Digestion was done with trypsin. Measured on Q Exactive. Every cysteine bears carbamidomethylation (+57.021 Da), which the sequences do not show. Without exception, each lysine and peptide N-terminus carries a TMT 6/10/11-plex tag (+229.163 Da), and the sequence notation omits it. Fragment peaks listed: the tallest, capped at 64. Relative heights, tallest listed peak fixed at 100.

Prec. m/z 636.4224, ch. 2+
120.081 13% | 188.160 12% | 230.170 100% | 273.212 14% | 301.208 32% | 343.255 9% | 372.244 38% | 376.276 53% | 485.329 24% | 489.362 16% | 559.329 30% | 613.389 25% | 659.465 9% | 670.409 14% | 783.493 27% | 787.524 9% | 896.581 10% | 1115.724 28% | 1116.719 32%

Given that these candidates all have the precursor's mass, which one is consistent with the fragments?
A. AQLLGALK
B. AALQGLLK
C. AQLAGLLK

B, sequence AALQGLLK.

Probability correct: 99%
Annotation: 230.170: intact tag, 273.212: a1, 301.208: b1, 372.244: b2, 376.276: y1, 485.329: b3, 489.362: y2, 613.389: b4, 659.465: y4, 670.409: b5, 783.493: b6, 787.524: y5, 896.581: b7